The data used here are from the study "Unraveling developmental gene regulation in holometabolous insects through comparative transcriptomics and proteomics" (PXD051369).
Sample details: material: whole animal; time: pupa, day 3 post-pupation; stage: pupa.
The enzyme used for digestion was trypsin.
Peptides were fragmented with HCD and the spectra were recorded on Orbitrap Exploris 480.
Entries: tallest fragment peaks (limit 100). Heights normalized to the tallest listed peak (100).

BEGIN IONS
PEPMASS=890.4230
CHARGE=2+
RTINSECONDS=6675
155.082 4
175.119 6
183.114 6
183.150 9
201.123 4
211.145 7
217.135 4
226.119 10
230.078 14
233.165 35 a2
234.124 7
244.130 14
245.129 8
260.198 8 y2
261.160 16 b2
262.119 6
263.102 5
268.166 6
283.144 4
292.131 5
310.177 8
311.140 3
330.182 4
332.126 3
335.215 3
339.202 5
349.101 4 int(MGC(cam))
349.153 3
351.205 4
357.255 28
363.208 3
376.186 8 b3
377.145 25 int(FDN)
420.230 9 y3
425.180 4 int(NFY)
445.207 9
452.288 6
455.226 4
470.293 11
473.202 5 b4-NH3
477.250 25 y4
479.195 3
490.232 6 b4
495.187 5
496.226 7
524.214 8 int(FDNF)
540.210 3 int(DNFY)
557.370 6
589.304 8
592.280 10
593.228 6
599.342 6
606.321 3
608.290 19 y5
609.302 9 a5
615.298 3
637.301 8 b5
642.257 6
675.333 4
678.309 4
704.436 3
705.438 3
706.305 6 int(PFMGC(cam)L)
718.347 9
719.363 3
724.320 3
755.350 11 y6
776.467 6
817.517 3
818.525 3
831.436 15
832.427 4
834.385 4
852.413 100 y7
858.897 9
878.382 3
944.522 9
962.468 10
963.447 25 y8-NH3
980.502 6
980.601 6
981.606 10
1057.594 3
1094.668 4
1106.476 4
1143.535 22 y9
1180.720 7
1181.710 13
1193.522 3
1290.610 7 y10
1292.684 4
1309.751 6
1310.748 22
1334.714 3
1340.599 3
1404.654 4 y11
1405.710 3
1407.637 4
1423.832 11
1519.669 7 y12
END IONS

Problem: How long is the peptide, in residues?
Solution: 14 amino acid residues.

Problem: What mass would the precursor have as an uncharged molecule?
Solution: With 1.00728 as the proton mass, (m/z − 1.00728) × 2 = 1778.831 Da.

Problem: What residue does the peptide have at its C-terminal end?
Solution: Lysine, i.e. K.

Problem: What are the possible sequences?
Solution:
1. IFDNFYQPFMGC(cam)LK - 0.90
Probably co-isolated: IDKLESIYLFSLPIK [z=2] - y5 557.370, b5 599.342, y6 704.436, y7 817.517, y11 1309.751